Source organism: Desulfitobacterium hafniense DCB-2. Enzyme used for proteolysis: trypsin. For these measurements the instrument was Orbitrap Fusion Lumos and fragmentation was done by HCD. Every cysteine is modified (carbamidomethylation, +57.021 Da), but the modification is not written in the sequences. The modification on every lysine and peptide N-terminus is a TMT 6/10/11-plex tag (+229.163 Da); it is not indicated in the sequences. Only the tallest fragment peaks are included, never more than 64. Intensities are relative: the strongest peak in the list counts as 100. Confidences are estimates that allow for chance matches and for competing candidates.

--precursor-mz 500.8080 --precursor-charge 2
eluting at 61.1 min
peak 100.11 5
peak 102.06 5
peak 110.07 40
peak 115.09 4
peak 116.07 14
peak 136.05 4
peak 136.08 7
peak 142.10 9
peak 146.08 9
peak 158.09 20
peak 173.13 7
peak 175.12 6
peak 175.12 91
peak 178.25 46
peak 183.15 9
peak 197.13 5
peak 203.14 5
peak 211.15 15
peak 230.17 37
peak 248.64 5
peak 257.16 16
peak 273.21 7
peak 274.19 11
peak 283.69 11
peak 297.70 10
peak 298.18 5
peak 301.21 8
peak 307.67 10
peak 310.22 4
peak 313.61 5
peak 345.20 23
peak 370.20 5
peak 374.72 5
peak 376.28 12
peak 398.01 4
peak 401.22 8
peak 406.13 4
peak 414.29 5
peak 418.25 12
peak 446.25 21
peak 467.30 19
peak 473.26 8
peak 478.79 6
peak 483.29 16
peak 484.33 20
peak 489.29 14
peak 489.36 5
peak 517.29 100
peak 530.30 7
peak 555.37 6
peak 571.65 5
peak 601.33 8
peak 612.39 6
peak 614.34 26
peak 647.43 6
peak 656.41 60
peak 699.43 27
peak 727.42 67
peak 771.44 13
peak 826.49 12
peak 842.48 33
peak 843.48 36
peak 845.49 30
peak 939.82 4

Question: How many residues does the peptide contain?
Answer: 7 amino acid residues.

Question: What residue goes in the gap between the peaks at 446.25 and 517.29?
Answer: Here the gap is 71.04, a match for alanine (A) with its residue mass of 71.04.

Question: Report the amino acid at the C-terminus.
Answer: That is arginine (R).

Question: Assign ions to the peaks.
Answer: 175.12: y1 | 274.19: y2 | 484.33: y4 | 555.37: y5 | 656.41: y6 | 345.20: b1 | 446.25: b2 | 517.29: b3 | 614.34: b4 | 727.42: b5 | 826.49: b6 | 158.09: y1-NH3 | 257.16: y2-NH3 | 467.30: y4-NH3 | 418.25: a2 | 489.29: a3 | 699.43: a5 | 183.15: PL-CO internal | 211.15: PL internal | 310.22: PLV internal | 230.17: tag ion

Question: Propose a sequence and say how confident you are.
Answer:
* DTAPLVR, probability 99%

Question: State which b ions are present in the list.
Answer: b1, b2, b3, b4, b5 and b6.